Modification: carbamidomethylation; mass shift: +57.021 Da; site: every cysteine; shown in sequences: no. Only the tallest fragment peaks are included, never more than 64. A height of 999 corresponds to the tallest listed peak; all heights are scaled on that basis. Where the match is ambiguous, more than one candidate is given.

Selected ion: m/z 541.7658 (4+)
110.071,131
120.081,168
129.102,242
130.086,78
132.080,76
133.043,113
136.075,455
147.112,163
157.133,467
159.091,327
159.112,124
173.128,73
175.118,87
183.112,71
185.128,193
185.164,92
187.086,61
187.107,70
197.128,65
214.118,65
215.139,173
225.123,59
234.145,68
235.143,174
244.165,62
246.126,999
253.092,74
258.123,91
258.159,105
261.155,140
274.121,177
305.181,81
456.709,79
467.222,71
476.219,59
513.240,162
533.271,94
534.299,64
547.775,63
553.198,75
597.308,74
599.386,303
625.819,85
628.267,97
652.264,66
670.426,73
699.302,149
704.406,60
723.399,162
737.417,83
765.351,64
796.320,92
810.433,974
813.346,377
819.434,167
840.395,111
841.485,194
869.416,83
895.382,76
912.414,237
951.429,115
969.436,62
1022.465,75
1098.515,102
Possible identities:
1. LAWVGHDSSISVVNADHDNK	90%
Mass error: -0.2 ppm; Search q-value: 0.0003; Protein: Actin-related protein 2/3 complex subunit (LOC116291185, A0A6P8HNC4); Location: 222-241; Precursor neutral mass: 2163.034 Da
Peaks accounted for:
mz,ion
147.11,y1
261.16,y2
513.24,y4
628.27,y5
699.30,y6
813.35,y7
912.41,y8
456.71,y8++
1098.52,y10
185.13,b2
129.10,y1-H2O
130.09,y1-NH3
796.32,y7-NH3
895.38,y8-NH3
157.13,a2
110.07,H immonium
159.09,W immonium

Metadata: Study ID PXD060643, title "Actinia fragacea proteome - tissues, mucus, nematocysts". Organism of origin: Actinia fragacea. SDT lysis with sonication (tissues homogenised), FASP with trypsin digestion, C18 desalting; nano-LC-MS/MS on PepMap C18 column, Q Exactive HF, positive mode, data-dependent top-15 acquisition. Sample conditions: material: nematocysts; extract: SDT buffer protein extract, trypsin digest. Protease used: trypsin. The peptides were measured on Q Exactive HF.